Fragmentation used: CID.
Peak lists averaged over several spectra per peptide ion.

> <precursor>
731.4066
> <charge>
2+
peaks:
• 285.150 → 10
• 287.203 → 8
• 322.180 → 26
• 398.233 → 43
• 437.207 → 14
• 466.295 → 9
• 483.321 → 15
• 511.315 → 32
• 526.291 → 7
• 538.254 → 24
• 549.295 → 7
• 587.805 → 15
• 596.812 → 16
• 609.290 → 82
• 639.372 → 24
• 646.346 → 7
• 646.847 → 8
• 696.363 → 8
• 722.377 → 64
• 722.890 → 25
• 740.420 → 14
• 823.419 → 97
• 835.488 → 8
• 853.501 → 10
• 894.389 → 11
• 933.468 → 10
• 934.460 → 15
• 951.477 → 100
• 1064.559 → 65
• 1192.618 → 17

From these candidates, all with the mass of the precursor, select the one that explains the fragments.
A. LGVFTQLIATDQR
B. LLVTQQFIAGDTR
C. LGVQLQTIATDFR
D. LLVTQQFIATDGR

C.

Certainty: 99%
Fragment ions: int. GVQ 285.150, y2 322.180, b4 398.233, y3 437.207, a5 483.321, b5 511.315, y4 538.254, y10-H2O++ 587.805, y10++ 596.812, y5 609.290, b6 639.372, y11++ 646.346, y11++ iso1 646.847, y6 722.377, p-NH3++ 722.890, b7 740.420, y7 823.419, b8-H2O 835.488, b8 853.501, y8-H2O 933.468, y8 951.477, y9 1064.559, y10 1192.618